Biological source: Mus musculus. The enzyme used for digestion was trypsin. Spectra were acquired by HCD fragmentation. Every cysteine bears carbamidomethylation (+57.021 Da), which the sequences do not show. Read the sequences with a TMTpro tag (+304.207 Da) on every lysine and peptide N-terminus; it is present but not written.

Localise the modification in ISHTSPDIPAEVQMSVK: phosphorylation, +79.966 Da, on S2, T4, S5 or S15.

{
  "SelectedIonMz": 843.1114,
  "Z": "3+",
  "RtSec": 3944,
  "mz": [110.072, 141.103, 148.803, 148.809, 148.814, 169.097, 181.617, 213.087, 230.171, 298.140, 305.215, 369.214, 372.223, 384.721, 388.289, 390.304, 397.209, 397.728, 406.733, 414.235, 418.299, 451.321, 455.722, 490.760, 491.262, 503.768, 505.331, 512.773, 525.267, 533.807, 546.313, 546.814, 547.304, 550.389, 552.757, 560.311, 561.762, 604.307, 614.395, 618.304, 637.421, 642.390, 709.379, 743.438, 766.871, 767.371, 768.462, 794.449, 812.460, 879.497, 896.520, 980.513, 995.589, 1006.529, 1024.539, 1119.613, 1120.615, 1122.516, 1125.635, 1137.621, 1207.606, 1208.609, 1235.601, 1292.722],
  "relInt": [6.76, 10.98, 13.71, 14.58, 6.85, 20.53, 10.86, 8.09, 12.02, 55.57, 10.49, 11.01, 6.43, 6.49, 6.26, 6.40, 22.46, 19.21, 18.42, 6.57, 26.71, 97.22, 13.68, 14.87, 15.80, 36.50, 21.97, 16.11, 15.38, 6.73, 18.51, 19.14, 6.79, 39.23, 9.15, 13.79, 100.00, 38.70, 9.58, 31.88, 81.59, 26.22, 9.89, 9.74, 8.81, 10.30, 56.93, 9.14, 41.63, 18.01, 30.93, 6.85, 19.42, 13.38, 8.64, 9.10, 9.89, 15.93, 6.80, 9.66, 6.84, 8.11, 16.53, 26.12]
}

Result: site S5, ISHTS(ph)PDIPAEVQMSVK. Fits S5, not T4: b4²⁺ at 372.223 and b4 at 743.438. Placement on S5 fits b2 at 505.331, b3 at 642.390 and b4 at 743.438; placement on S2 does not. It is S5, and not S15, that fits b7²⁺ at 561.762, y3 at 637.421 and y4 at 768.462.

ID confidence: almost certain, 99%
Annotation: 451.32 y1 +K | 550.39 y2 +V | 637.42 y3 +S | 768.46 y4 +M | 896.52 y5 +Q | 995.59 y6 +V | 1292.72 y9 +PAE | 418.30 b1 +I | 505.33 b2 +S | 642.39 b3 +H | 743.44 b4 +T | 372.22 b4²⁺ | 455.72 b5²⁺ +S(ph) | 1122.52 b7 +PD | 561.76 b7²⁺ | 1235.60 b8 +I | 618.30 b8²⁺ | 766.87 b11²⁺ +PAE | 879.50 y5-NH3 | 1006.53 y16-H3PO4²⁺ | 812.46 b5-H3PO4 | 406.73 b5-H3PO4²⁺ | 1024.54 b7-H3PO4 | 512.77 b7-H3PO4²⁺ | 552.76 b7-H2O²⁺ | 1137.62 b8-H3PO4 | 390.30 a1 | 614.40 a3 | 1207.61 a8 | 141.10 PA-CO internal | 169.10 PA internal | 213.09 PD internal | 298.14 PAE internal | 397.21 DIPA internal | 525.27 PAEVQ internal | 110.07 immonium H | 305.22 cleaved tag | 767.37 b11²⁺ isotope | 1208.61 a8 isotope